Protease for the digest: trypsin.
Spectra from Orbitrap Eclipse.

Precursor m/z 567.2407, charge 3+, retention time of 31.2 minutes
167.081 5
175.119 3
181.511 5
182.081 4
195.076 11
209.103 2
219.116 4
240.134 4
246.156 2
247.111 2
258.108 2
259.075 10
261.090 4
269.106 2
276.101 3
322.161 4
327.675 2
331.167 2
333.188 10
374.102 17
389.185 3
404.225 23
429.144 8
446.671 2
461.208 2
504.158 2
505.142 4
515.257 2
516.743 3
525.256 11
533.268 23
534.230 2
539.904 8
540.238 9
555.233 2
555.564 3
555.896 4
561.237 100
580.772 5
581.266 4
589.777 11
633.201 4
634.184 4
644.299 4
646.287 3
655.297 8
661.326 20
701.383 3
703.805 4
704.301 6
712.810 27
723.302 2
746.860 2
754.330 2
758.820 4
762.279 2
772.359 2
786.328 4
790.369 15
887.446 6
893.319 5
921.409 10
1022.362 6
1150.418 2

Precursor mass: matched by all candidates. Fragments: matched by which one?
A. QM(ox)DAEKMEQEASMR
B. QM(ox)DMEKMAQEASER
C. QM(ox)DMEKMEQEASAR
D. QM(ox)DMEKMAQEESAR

Answer: C (QM(ox)DMEKMEQEASAR). Count of matched b and y ions: 5 for A, 11 for B, 16 for C and 13 for D.

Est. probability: 0.99
Ion assignments:
* 175.12 = y1 +R
* 246.16 = y2 +A
* 333.19 = y3 +S
* 404.23 = y4 +A
* 533.27 = y5 +E
* 661.33 = y6 +Q
* 331.17 = y6++
* 790.37 = y7 +E
* 921.41 = y8 +M
* 461.21 = y8++
* 525.26 = y9++ +K
* 589.78 = y10++ +E
* 655.30 = y11++ +M
* 712.81 = y12++ +D
* 786.33 = y13++ +M(ox)
* 276.10 = b2 +QM(ox)
* 515.26 = y5-H2O
* 644.30 = y6-NH3
* 322.16 = y6-H2O++
* 772.36 = y7-H2O
* 516.74 = y9-NH3++
* 580.77 = y10-H2O++
* 581.27 = y10-NH3++
* 646.29 = y11-H2O++
* 703.81 = y12-H2O++
* 704.30 = y12-NH3++
* 754.33 = y13-CH4SO++
* 259.08 = b2-NH3
* 374.10 = b3-NH3
* 504.16 = b4-H2O
* 505.14 = b4-NH3
* 633.20 = b5-H2O
* 634.18 = b5-NH3
* 762.28 = b6-NH3
* 893.32 = b7-NH3
* 446.67 = b7-H2O++
* 1022.36 = b8-NH3
* 1150.42 = b9-NH3
* 561.24 = precursor-H2O+++
* 258.11 = int(EQ)
* 261.09 = int(ME)
* 389.19 = int(MEK)